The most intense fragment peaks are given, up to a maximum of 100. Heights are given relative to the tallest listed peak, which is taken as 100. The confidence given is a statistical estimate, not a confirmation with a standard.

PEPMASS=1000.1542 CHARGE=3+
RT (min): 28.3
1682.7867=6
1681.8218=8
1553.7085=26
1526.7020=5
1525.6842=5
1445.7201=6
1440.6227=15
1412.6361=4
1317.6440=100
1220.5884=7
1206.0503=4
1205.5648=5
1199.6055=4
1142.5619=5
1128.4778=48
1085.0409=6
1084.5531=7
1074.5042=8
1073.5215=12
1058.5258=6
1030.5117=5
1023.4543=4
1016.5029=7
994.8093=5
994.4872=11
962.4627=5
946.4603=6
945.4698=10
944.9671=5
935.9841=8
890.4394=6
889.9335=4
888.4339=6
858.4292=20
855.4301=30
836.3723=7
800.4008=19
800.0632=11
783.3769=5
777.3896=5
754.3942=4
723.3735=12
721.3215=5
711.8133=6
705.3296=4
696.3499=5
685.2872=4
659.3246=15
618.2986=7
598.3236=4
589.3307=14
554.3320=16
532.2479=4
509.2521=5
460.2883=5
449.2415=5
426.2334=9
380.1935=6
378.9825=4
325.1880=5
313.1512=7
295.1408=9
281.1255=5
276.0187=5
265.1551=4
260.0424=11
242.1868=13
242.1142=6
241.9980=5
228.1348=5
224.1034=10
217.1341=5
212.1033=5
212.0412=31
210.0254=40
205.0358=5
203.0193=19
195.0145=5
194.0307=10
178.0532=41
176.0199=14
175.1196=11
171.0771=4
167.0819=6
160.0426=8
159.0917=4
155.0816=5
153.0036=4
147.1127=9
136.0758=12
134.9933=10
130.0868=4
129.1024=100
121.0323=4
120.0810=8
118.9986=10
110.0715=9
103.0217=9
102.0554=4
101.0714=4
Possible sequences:
1. DRQAFSMYEPGSALKPFGGTPGDELATR	99%
Precursor neutral mass: 2997.441 Da
Interpreted peaks: 101.0714: immonium Q | 102.0554: immonium E | 120.0810: immonium F | 136.0758: immonium Y | 175.1196: y1 | 224.1034: internal PGS-H2O | 242.1142: internal PGS | 313.1512: internal PGSA | 426.2334: internal PGSAL | 460.2883: y4 | 554.3320: internal PGSALK | 589.3307: y5 | 618.2986: b5 | 659.3246: y13++ | 705.3296: b6 | 711.8133: b13-H2O++ | 723.3735: y14++ | 836.3723: b7 | 858.4292: y8 | 889.9335: b16++ | 890.4394: b16++ M+1 | 935.9841: y19++ | 1016.5029: y10 | 1073.5215: y11 | 1128.4778: b9 | 1205.5648: b23++ | 1220.5884: y12 | 1317.6440: y13 | 1412.6361: a13 | 1440.6227: b13 | 1553.7085: b14

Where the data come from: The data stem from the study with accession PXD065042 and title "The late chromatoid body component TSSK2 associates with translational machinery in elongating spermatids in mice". The sample was prepared from Mus musculus. Testis lysate in 1% Triton X-100; co-IP with anti-TSSK2 or mouse IgG on Protein G Dynabeads; on-bead digestion; nano-LC C18 40 min gradient; Q Exactive HF DDA top-10 HCD; Mascot/Proteome Discoverer search. The sample: strain: C57BL/6; material: testis lysate; treatment: anti-TSSK2 immunoprecipitation; extract: co-immunoprecipitation on Protein G beads. Protease used: trypsin. Recorded with HCD fragmentation (instrument: Q Exactive HF).